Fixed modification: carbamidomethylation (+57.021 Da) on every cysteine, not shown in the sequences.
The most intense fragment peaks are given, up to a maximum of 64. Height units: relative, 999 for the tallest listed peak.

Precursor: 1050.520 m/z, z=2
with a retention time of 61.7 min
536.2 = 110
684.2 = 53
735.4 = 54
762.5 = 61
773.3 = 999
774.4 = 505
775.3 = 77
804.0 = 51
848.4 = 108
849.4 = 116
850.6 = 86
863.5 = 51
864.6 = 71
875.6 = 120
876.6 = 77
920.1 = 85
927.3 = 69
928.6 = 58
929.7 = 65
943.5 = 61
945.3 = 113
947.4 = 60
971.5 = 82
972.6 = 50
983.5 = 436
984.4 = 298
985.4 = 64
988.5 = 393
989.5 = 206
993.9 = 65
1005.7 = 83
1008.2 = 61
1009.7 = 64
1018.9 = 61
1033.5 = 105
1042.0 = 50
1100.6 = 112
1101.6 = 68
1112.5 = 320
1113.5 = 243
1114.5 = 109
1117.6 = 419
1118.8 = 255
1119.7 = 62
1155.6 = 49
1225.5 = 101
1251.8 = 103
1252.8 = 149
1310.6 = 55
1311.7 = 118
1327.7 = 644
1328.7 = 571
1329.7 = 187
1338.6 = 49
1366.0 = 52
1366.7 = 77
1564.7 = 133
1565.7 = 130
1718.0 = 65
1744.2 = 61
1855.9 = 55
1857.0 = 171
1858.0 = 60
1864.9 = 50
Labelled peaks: y6 at 773.3; b12 at 1327.7; b12 iso1 at 1328.7; y6 iso1 at 774.4; y8 at 983.5; b10 at 1117.6; b9 at 988.5; y9 at 1112.5; y8 iso1 at 984.4; b10 iso1 at 1118.8; y9 iso1 at 1113.5; b9 iso1 at 989.5; y13 at 1564.7; y13 iso1 at 1565.7; b8 at 875.6; b10-17 at 1100.6; b5 at 536.2; y10 at 1225.5; b9-17 at 971.5; b8 iso1 at 876.6; b10-17 iso1 at 1101.6; b7 at 762.5; b12-17 at 1310.6; b9-17 iso1 at 972.6; y11 at 1338.6
Assignment: TNGK(+6.02)EPELLEPIPYEFM(+15.99)A, favoured / TNGK(+6.02)EPELLEPIP(+15.99)YEFMA, outside chance
The peaks do not settle the modification site.
Protein match: Large ribosomal subunit protein eL21 (Rpl21, O09167) | Residues: 143-160 | Measured neutral mass: 2099.025 Da

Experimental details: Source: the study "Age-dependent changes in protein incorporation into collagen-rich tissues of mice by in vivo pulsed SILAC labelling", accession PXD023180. Derived from Mus musculus. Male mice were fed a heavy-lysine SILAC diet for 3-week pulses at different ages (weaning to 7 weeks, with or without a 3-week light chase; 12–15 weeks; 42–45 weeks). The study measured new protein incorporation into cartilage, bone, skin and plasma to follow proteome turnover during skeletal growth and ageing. Sample details: treatment: pulsed SILAC heavy lysine diet. Proteolysis was carried out with trypsin. Fragmented by CID. Fragment m/z values are accurate only to about 0.5.